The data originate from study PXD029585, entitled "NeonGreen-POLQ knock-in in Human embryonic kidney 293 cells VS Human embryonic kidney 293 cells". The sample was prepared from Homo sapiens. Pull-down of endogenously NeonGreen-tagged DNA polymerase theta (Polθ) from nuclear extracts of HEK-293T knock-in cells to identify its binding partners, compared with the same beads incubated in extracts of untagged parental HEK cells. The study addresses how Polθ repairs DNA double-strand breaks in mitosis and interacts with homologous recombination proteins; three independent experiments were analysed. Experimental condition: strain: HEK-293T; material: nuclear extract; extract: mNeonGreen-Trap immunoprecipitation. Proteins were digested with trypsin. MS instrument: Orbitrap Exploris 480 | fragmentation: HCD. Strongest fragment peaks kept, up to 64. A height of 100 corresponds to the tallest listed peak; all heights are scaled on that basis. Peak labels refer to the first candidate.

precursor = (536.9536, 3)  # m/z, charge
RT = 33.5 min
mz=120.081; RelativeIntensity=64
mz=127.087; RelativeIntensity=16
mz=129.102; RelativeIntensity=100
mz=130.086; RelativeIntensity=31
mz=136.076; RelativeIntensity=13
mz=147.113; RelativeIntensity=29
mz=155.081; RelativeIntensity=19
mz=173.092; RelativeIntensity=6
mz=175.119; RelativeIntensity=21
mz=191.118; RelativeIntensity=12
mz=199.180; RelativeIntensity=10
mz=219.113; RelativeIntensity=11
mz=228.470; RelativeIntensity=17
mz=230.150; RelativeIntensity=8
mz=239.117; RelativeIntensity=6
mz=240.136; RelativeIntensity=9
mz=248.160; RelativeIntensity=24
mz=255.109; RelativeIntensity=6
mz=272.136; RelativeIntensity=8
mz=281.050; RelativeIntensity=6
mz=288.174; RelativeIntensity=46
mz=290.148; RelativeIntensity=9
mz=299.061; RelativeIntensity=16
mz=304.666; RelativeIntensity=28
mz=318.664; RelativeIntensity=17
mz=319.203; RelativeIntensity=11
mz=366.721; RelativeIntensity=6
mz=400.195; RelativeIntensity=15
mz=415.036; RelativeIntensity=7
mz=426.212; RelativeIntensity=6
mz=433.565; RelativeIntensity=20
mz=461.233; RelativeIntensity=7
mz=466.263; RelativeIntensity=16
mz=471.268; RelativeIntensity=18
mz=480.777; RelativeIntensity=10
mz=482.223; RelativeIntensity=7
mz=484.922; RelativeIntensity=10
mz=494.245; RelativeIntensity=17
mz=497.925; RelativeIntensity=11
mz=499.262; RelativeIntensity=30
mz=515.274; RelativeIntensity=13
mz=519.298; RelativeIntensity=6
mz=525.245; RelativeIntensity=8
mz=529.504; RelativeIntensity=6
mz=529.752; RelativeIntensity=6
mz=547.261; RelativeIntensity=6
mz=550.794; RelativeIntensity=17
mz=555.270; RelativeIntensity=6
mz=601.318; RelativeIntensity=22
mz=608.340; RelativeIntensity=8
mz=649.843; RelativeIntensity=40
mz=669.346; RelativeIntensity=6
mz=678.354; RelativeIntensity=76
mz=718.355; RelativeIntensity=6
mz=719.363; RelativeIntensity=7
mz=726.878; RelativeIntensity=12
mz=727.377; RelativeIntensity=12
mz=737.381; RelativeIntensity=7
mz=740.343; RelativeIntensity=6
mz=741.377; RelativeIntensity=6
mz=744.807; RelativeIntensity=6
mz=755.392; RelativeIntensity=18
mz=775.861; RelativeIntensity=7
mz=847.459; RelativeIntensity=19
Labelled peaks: 129.10 = a2, 678.35 = y13++, 649.84 = y12++, 601.32 = y11++, 175.12 = y1, 755.39 = y15++, 550.79 = y10++, 515.27 = y9++, 727.38 = y14++ 13C, 726.88 = y14++, 484.92 = y14+++, 669.35 = y13-H2O++
Rank 1: VGPGPTAAAAVEERQR [firm, 99%]
Mods: none | Share of listed intensity explained: 33% | Bonds covered: 8 of 15 | Source protein: Cytoskeleton-associated protein 2-like (CKAP2L, Q8IYA6) | Location: 2-17